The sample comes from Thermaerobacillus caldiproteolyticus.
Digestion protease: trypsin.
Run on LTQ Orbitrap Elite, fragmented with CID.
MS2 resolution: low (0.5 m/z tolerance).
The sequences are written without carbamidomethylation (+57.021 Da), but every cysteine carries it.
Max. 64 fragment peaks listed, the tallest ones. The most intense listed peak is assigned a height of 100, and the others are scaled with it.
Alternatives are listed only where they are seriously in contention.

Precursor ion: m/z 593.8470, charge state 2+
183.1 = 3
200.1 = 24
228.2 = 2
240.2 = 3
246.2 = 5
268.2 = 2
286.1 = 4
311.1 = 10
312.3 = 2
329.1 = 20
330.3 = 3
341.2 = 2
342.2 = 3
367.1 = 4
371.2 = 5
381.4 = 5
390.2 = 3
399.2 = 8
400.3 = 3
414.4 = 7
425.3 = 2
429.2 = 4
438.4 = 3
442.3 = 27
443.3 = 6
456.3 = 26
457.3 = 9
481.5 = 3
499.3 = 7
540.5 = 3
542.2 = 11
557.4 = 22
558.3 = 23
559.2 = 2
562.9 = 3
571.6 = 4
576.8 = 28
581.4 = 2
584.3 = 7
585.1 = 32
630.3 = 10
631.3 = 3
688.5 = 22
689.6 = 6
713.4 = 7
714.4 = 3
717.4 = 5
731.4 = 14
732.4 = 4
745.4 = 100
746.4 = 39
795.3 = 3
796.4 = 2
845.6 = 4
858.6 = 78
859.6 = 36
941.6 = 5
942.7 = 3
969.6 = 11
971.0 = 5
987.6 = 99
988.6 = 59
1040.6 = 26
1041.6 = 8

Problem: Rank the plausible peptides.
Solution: AKELGMTPLVK
Confidence: very high
Lower-ranked matches: n/a

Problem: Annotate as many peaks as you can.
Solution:
183.1: b2-NH3
200.1: b2
228.2: y2-H2O
246.2: y2
311.1: b3-H2O
329.1: b3
341.2: y3-H2O
342.2: y3-NH3
414.4: a4
425.3: b4-NH3
438.4: y4-H2O
442.3: b4
443.3: b4 isotope
456.3: y4
457.3: y4 isotope
499.3: b5
557.4: y5
558.3: y10^2+
585.1: precursor-H2O^2+
630.3: b6
631.3: b6 isotope
688.5: y6
689.6: y6 isotope
713.4: b7-H2O
731.4: b7
732.4: b7 isotope
745.4: y7
746.4: y7 isotope
858.6: y8
859.6: y8 isotope
941.6: b9
942.7: b9 isotope
969.6: y9-H2O
987.6: y9
988.6: y9 isotope
1040.6: b10
1041.6: b10 isotope

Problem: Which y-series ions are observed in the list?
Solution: y2, y4, y5, y6, y7, y8, y9 and y10.